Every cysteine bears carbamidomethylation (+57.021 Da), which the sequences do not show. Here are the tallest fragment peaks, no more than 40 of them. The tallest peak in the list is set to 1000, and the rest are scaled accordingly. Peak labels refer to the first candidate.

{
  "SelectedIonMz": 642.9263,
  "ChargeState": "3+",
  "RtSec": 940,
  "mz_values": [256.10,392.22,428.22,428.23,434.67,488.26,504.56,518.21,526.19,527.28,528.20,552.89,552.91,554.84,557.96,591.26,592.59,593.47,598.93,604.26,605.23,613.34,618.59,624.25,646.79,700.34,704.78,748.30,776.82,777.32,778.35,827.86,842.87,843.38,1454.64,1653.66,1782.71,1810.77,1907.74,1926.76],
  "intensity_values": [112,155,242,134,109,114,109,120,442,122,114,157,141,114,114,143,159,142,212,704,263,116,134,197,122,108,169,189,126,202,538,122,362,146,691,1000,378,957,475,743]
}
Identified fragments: 526.19 y4, 704.78 y12(2+), 748.30 y13(2+) +S, 776.82 y14(2+) +G, 1653.66 y15 +T, 1782.71 y16 +E, 428.22 y4-H3PO4, 1454.64 y14-H3PO4, 778.35 y15-H3PO4(2+), 842.87 y16-H3PO4(2+), 256.10 b3-H2O, 434.67 b9-H2O(2+), 1926.76 precursor, 777.32 y14(2+) iso1
Peptide candidates:
1) GSETGSETHESDLAPS[Phospho]DK (confidence 90%)
Chemical formula: C73H116N21O38P | Monoisotopic mass: 1925.7528 Da | Mass error: +2.2 ppm | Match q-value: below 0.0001 | Protein's organism: Homo sapiens | Residues whose order the peaks leave open: G1-S2, E7-A14, P15-K18

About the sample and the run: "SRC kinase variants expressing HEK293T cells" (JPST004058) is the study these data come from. Sample origin: Homo sapiens. The sample: strain: HEK293T; material: cell lysate; extract: TiO2 phosphopeptide enrichment. Peptides were produced with trypsin as the protease.